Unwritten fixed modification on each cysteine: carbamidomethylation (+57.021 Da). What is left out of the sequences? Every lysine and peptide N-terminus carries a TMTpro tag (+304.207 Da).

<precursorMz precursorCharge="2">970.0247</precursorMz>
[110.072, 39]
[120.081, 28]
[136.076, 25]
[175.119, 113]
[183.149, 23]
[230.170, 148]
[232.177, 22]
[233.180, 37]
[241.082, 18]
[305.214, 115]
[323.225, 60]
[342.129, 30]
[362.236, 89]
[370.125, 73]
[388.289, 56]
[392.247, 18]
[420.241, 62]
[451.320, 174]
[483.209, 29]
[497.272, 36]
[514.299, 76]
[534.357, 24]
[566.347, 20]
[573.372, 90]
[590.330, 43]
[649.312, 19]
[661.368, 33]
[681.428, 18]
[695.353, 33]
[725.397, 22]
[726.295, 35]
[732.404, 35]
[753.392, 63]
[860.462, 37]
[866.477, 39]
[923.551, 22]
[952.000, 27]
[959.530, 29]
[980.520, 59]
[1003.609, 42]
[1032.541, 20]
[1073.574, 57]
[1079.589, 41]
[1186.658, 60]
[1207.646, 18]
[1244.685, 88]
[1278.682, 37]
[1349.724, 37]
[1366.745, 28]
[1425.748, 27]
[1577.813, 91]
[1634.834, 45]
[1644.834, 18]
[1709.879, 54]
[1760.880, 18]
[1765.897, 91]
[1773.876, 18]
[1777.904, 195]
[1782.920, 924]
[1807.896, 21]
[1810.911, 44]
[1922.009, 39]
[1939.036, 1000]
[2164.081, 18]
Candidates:
  GPMYLNVQAFPLER, near certain
Modified residues: only the fixed ones
Elemental formula: C83[13C]7H140N20[15N]2O23S
Theoretical neutral mass: 1938.0358 Da
Precursor mass error: -0.5 ppm
Intensity explained: 45%
Protein's organism: Python bivittatus
Observed mass: 1938.035 Da
Order not fixed by the main ion series: P2-M3, P11-E13
Assignments:
  120.081 immonium F
  136.076 immonium Y
  175.119 y1
  305.214 intact tag
  362.236 b1
  497.272 y4-NH3
  514.299 y4
  590.330 b3
  661.368 y5
  725.397 a4
  732.404 y6
  753.392 b4
  860.462 y7
  866.477 b5
  959.530 y8
  980.520 b6
  1073.574 y9
  1079.589 b7
  1186.658 y10
  1207.646 b8
  1278.682 b9
  1349.724 y11
  1425.748 b10
  1577.813 y13
  1939.036 prec

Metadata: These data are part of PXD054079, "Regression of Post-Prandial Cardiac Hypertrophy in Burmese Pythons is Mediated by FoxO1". Species sampled: Python bivittatus. The sample: material: heart ventricle tissue; mixed: pooled feeding timepoints (TMT multiplex). The digesting enzyme was trypsin. Instrument: Q Exactive HF-X. Fragment peaks have been charge-reduced to 1+ wherever their charge could be determined.